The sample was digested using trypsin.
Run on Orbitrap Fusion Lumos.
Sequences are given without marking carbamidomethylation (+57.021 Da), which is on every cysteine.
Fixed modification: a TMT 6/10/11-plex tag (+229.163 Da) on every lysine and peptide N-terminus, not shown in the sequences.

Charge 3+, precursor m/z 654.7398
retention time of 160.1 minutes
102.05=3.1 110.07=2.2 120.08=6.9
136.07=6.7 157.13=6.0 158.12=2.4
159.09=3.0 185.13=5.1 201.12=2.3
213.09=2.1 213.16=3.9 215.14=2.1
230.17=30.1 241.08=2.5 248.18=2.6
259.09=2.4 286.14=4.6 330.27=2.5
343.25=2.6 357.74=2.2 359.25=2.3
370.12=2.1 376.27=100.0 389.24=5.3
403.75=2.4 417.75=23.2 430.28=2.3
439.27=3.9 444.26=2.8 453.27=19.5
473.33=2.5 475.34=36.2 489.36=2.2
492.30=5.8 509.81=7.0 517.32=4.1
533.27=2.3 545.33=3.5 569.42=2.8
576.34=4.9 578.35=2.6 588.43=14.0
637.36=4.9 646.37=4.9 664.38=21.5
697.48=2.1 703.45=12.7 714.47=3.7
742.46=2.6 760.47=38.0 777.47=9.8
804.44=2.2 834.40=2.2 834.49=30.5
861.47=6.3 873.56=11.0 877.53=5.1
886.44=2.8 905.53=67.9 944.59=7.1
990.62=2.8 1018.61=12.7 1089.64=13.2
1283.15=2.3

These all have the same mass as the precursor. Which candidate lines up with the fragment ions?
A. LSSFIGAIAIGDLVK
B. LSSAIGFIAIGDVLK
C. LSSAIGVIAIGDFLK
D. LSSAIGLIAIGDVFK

Candidate A.

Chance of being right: 0.99
Fragment ions: [(376.27, "y1"), (905.53, "b7"), (760.47, "y5"), (475.34, "y2"), (834.49, "b6"), (230.17, "intact tag"), (664.38, "b4"), (588.43, "y3"), (1089.64, "b9"), (1018.61, "b8"), (703.45, "y4"), (873.56, "y6"), (777.47, "b5"), (944.59, "y7"), (120.08, "immonium F"), (157.13, "internal AI-CO"), (877.53, "a7"), (185.13, "internal AI"), (646.37, "b4-H2O"), (286.14, "internal IGD"), (517.32, "b3"), (213.16, "internal LV"), (343.25, "b1"), (742.46, "y5-H2O"), (359.25, "y1-NH3"), (430.28, "b2")]